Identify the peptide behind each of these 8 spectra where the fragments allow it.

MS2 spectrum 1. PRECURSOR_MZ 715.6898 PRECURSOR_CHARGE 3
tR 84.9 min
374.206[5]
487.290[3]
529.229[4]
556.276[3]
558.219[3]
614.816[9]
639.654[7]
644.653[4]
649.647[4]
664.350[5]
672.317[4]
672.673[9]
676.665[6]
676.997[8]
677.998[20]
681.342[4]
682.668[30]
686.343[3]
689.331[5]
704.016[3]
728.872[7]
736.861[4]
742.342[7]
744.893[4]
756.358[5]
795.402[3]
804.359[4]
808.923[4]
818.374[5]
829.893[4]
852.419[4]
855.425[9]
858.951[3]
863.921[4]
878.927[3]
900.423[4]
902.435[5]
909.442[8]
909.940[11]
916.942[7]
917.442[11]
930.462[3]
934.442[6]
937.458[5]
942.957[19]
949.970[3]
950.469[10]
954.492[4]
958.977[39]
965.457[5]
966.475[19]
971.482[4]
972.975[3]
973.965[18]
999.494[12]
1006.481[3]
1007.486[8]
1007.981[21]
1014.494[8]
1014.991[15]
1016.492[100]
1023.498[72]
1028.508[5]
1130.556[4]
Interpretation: no reliable match

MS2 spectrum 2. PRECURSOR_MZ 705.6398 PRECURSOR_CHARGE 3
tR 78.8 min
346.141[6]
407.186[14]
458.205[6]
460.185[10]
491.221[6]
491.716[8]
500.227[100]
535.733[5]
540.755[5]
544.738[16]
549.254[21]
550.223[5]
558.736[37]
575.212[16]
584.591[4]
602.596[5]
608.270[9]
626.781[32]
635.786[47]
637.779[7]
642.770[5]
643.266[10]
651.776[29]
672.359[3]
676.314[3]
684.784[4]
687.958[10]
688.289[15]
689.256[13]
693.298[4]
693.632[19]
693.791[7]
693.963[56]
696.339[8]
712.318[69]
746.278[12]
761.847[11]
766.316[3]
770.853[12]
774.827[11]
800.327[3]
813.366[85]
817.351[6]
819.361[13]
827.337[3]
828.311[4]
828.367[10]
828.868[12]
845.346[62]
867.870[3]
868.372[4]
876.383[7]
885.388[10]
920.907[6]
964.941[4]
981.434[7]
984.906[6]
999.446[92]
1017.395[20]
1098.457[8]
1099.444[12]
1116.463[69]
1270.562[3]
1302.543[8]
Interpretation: Q(-17.03)YANDNGVDGVWTYDDATK
Match confidence: 0.65
Competing matches: QYAN(-17.03)DNGVDGVWTYDDATK (confidence 0.05)
These differ only in where the modification sits.
Peaks accounted for (best match):
549.254 → y5
712.318 → y6
813.366 → y7
407.186 → y7++
999.446 → y8
500.227 → y8++
1270.562 → y11
635.786 → y11++
770.853 → y14++
828.367 → y15++
885.388 → y16++
920.907 → y17++
346.141 → b3
460.185 → b4
575.212 → b5
689.256 → b6
746.278 → b7
845.346 → b8
1017.395 → b10
1116.463 → b11
1302.543 → b12
981.434 → y8-H2O
491.221 → y8-H2O++
491.716 → y8-NH3++
540.755 → y9-H2O++
626.781 → y11-H2O++
676.314 → y12-H2O++
761.847 → y14-H2O++
819.361 → y15-H2O++
876.383 → y16-H2O++
827.337 → b8-H2O
1098.457 → b11-H2O
1099.444 → b11-NH3
817.351 → a8
458.205 → int. DGVW
828.868 → y15++ M+1

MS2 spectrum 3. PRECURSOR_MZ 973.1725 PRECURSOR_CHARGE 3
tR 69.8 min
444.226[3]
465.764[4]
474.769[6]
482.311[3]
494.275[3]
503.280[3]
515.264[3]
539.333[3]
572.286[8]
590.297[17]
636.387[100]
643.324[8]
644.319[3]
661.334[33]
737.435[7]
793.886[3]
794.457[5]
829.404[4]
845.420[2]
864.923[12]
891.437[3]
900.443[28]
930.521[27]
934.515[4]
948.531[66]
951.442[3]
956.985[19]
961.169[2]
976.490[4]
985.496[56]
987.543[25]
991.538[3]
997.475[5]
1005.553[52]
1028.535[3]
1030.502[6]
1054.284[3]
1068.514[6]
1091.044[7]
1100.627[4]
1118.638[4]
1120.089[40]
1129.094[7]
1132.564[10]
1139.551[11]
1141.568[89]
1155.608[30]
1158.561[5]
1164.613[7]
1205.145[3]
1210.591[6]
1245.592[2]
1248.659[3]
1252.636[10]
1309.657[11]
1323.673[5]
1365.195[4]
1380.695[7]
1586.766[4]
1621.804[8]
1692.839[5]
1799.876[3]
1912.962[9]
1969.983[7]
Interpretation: AGFQSVAPSGGAGASGGAGVAAALGPGGTPGPPVR(+14.02)
Match confidence: 0.35
Peaks accounted for:
482.311 → y4
539.333 → y5
636.387 → y6
737.435 → y7
794.457 → y8
948.531 → y10
474.769 → y10++
1005.553 → y11
503.280 → y11++
1118.638 → y12
1129.094 → y28++
1164.613 → y29++
590.297 → b6
661.334 → b7
845.420 → b9
1030.502 → b12
1158.561 → b14
1245.592 → b15
1586.766 → b20
1799.876 → b23
1912.962 → b24
1969.983 → b25
930.521 → y10-H2O
465.764 → y10-H2O++
987.543 → y11-H2O
494.275 → y11-H2O++
1100.627 → y12-H2O
1028.535 → y26-NH3++
1120.089 → y28-H2O++
1155.608 → y29-H2O++
1205.145 → y30-H2O++
1248.659 → y31-H2O++
572.286 → b6-H2O
643.324 → b7-H2O

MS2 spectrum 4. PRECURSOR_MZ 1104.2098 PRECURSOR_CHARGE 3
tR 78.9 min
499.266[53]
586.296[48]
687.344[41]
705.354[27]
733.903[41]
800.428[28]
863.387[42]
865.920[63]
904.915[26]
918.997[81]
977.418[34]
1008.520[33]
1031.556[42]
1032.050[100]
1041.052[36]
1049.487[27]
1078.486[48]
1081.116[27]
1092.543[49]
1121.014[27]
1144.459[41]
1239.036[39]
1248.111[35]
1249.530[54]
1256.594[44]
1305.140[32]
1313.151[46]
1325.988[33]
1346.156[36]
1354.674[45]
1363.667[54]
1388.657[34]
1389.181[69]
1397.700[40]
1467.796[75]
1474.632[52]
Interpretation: FGAM(+15.99)GGGGPSAAGGGTPQPTATPTLNQLLTSPSS(-18.01)AR
Match confidence: 0.20
Competing matches: FGAM(+15.99)GGGGPSAAGGGTPQPTATPTLNQLLTSPS(-18.01)SAR (confidence 0.20)
These differ only in where the modification sits.
Peaks accounted for (best match):
499.266 → y5
586.296 → y6
687.344 → y7
800.428 → y8
733.903 → y14++
918.997 → y18++
1031.556 → y20++
977.418 → b12
1249.530 → b16
1474.632 → b18
1032.050 → y20++ M+1

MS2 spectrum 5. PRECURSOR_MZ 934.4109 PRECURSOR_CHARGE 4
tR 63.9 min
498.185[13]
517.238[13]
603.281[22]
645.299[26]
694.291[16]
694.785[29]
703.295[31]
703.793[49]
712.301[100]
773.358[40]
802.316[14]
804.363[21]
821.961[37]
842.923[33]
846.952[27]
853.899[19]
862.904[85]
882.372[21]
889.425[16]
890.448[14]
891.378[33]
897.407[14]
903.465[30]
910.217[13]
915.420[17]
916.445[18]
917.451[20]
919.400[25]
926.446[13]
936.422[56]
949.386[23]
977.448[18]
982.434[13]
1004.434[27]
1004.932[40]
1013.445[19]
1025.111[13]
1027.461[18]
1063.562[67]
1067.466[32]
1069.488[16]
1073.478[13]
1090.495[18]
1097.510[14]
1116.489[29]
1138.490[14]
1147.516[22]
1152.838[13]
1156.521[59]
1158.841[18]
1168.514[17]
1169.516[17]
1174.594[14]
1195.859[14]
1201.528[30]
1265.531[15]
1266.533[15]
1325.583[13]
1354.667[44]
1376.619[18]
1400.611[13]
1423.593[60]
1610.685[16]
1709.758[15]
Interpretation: HDSYGNQFSTQGTPSSSPFPSQQTTMYQQQQQN
Match confidence: 0.90
Peaks accounted for:
517.238 → y4
645.299 → y5
773.358 → y6
936.422 → y7
1067.466 → y8
1168.514 → y9
1709.758 → y14
802.316 → b7
949.386 → b8
1265.531 → b11
1423.593 → b13
712.301 → b13++
891.378 → b17++
1013.445 → b19++
1169.516 → b22++
919.400 → y7-NH3
703.295 → b13-H2O++
703.793 → b13-NH3++
882.372 → b17-H2O++
1004.434 → b19-H2O++
1004.932 → b19-NH3++
1325.583 → b25-H2O++
603.281 → int. PSSSPF
1266.533 → b11 M+1

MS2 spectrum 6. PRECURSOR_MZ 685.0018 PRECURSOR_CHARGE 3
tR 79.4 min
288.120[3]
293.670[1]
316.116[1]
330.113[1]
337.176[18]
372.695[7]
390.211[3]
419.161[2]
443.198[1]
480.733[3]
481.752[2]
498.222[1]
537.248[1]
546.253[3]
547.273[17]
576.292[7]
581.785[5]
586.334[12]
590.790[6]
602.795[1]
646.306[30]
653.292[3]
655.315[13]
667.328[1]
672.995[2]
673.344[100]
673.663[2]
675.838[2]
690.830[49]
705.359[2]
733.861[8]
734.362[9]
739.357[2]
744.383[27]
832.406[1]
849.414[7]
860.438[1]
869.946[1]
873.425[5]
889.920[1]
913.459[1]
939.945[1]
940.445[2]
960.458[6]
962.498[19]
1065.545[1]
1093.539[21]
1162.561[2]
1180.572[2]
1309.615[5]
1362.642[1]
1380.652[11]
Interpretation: (+27.99)-SEASLHPVLMSEAPWNTR
Match confidence: 0.40
Competing matches: S(+27.99)EASLHPVLMSEAPWNTR (confidence 0.15); SEAS(+27.99)LHPVLMSEAPWNTR (confidence 0.15)
These differ only in where the modification sits.
Peaks accounted for (best match):
390.211 → y3
576.292 → y4
673.344 → y5
337.176 → y5++
744.383 → y6
372.695 → y6++
873.425 → y7
960.458 → y8
480.733 → y8++
546.253 → y9++
602.795 → y10++
316.116 → b3
653.292 → b6
849.414 → b8
962.498 → b9
481.752 → b9++
1093.539 → b10
547.273 → b10++
1180.572 → b11
590.790 → b11++
1309.615 → b12
655.315 → b12++
1380.652 → b13
690.830 → b13++
739.357 → b14++
939.945 → b17++
537.248 → y9-H2O++
860.438 → y15-H2O++
498.222 → b5-H2O
1162.561 → b11-H2O
581.785 → b11-H2O++
646.306 → b12-H2O++
1362.642 → b13-H2O
288.120 → a3
1065.545 → a10
419.161 → int. MSEA
940.445 → b17++ M+1

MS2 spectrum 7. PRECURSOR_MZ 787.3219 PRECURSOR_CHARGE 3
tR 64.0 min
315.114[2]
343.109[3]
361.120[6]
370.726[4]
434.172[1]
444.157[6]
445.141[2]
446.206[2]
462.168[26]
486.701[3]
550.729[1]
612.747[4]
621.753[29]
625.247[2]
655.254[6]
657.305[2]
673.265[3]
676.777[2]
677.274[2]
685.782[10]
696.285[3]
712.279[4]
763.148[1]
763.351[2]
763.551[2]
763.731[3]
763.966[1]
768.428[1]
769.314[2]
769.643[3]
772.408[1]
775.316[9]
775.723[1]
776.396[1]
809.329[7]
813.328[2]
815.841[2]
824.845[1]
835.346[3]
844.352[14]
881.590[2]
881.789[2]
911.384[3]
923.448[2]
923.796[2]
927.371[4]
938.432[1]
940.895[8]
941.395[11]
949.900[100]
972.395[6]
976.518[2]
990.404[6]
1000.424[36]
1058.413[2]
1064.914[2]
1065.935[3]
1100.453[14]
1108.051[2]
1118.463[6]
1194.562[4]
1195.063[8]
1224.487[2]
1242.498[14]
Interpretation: (+27.99)-NSMTPNPGYQPSMNTSDM(+15.99)MGR
Match confidence: 0.40
Competing matches: (+27.99)-NSMTPNPGYQPSMNTSDMM(+15.99)GR (confidence 0.40); NS(+27.99)MTPNPGYQPSMNTSDM(+15.99)MGR (confidence 0.05)
These differ only in where the modification sits.
Peaks accounted for (best match):
625.247 → y5
712.279 → y6
813.328 → y7
927.371 → y8
1058.413 → y9
1242.498 → y11
621.753 → y11++
685.782 → y12++
844.352 → y15++
949.900 → y17++
1000.424 → y18++
1065.935 → y19++
361.120 → b3
462.168 → b4
673.265 → b6
990.404 → b9
1118.463 → b10
1224.487 → y11-H2O
612.747 → y11-H2O++
676.777 → y12-H2O++
677.274 → y12-NH3++
835.346 → y15-H2O++
940.895 → y17-H2O++
941.395 → y17-NH3++
343.109 → b3-H2O
444.157 → b4-H2O
445.141 → b4-NH3
655.254 → b6-H2O
809.329 → b8-H2O
972.395 → b9-H2O
1100.453 → b10-H2O
434.172 → a4
446.206 → int. PGYQ
657.305 → int. PNPGYQ

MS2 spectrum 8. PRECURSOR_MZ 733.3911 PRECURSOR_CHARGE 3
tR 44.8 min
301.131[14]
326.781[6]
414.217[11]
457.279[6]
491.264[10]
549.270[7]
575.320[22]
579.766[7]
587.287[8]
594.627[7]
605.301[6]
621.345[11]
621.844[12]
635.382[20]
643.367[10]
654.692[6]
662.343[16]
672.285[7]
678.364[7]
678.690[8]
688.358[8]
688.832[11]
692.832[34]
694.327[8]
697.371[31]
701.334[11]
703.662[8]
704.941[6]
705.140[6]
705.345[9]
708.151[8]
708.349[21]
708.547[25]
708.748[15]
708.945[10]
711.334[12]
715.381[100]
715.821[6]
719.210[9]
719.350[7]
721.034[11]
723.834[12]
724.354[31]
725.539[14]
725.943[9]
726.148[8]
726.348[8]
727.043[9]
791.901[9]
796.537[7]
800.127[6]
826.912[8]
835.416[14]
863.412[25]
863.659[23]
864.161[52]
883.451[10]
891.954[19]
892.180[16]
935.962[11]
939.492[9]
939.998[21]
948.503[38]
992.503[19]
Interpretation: YHLLSPEDREELAGGTRPR picked at isotope +2
Match confidence: 0.80
Peaks accounted for:
643.367 → y6
621.345 → y11++
791.901 → y14++
835.416 → y15++
891.954 → y16++
948.503 → y17++
301.131 → b2
414.217 → b3
697.371 → y7-NH3
939.492 → y9-NH3
826.912 → y15-NH3++
883.451 → y16-NH3++
939.998 → y17-NH3++
727.043 → parent-NH3+++
621.844 → y11++ M+1

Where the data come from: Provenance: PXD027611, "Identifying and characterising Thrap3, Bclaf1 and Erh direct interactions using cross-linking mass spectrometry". This one is from Mus musculus. Experimental condition: strain: mouse embryonic stem cells; material: nuclear extract; treatment: DSSO cross-linking; extract: anti-ARID1A immunoprecipitation, high-pH reversed-phase fractionated. Cleavage enzyme: trypsin. Note that the data were acquired on Orbitrap Fusion Lumos with CID fragmentation.